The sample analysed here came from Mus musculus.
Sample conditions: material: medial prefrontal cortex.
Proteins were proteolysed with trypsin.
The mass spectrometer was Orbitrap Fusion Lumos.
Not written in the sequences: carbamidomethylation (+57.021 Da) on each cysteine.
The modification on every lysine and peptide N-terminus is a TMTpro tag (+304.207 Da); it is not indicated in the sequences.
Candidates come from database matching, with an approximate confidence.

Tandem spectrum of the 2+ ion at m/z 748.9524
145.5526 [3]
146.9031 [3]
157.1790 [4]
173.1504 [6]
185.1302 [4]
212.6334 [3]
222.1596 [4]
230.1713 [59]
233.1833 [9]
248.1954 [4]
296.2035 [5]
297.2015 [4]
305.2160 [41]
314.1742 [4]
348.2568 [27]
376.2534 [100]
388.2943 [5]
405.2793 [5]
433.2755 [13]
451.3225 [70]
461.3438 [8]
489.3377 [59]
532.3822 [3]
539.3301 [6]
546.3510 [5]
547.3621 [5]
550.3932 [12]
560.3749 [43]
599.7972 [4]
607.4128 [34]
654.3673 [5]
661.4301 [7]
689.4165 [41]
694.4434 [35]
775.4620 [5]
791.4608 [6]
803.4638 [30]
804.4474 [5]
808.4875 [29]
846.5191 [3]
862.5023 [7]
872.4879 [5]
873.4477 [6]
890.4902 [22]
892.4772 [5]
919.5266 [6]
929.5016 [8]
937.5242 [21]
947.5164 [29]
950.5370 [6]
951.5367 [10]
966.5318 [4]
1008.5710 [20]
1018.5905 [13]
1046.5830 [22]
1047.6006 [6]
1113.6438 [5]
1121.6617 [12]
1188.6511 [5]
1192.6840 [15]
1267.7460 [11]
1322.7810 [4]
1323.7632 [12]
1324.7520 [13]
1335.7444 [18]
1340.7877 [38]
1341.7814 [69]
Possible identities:
1) ALAENSGVK - 0.99
Modified residues: only the fixed ones; Formula: C53[13C]14H115N13[15N]4O20; Theoretical neutral mass: 1495.8855 Da; Precursor mass error: +3.1 ppm; Share of listed intensity explained: 64%; Cleavages seen: 8 of 8; Precursor neutral mass: 1495.890 Da
Fragment ions: int LA (185.1302), tag ion (305.2160), int LAE (314.1742), a1 (348.2568), b1 (376.2534), y1 (451.3225), a2 (461.3438), b2 (489.3377), a3 (532.3822), y2 (550.3932), b3 (560.3749), y3 (607.4128), b4 (689.4165), y4 (694.4434), a5 (775.4620), y5-NH3 (791.4608), b5 (803.4638), y5 (808.4875), a6 (862.5023), b6-H2O (872.4879), b6 (890.4902), y6-H2O (919.5266), b7-H2O (929.5016), y6 (937.5242), b7 (947.5164), y7 (1008.5710), a8 (1018.5905), b8 (1046.5830), y8 (1121.6617)